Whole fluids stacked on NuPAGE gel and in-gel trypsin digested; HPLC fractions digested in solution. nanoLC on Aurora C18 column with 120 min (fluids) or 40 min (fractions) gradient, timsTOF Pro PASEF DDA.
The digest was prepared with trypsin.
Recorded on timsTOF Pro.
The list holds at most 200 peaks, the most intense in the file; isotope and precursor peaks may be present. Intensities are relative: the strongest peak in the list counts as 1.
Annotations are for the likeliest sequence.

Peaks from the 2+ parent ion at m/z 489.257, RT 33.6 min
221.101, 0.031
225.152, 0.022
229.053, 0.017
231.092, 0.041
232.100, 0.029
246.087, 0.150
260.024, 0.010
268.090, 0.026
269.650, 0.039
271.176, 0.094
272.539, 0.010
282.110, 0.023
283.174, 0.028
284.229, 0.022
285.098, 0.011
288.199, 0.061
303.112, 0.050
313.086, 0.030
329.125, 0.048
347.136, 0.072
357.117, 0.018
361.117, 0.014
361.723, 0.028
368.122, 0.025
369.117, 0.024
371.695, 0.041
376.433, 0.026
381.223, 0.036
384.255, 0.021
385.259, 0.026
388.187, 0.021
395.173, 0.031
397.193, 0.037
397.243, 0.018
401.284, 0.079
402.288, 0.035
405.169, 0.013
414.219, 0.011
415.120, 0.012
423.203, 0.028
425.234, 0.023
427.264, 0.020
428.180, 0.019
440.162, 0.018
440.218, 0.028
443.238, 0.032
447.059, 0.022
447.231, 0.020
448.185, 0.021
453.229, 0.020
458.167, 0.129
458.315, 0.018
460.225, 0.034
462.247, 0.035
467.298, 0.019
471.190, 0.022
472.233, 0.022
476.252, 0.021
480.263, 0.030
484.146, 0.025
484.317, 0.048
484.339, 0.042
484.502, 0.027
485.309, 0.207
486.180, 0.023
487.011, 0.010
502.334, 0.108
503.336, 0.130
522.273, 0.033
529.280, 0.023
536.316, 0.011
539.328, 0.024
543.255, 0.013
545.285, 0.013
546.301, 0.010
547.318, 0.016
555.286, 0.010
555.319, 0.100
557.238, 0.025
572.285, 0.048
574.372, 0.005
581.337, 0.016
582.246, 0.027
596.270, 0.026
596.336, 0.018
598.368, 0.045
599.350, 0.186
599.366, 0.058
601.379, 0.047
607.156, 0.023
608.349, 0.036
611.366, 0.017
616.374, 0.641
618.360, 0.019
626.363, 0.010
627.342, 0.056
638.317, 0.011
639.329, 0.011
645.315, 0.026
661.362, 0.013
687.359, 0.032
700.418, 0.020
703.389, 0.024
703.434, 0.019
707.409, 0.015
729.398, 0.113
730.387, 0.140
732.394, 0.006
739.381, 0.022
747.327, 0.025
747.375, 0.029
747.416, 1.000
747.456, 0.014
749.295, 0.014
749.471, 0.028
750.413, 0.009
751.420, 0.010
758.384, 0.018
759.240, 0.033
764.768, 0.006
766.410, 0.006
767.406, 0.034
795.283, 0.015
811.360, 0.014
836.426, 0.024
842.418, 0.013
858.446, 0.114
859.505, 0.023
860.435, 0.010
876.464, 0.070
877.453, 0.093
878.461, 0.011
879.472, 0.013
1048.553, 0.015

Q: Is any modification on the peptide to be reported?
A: No, none.

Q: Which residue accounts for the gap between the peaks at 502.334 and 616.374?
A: The distance between the peaks is 114.040, which fits the residue mass of asparagine (N), 114.043.

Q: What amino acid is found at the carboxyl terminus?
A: Arginine (R).

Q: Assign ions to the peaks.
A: 747.42 y6, 616.37 y5, 485.31 y4-NH3, 599.35 y5-NH3, 246.09 internal MN, 730.39 y6-NH3, 458.17 b4-H2O, 858.45 y7-H2O, 729.40 y6-H2O, 502.33 y4, 271.18 y2-NH3, 401.28 y3, 347.14 internal MNT, 876.46 y7, 288.20 y2, 484.32 y4-H2O, 329.13 internal MNT-H2O, 598.37 y5-H2O, 231.09 b2, 402.29 y3 iso1, 384.26 y3-NH3

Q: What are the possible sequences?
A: TEMNTLLR
Confidence: confident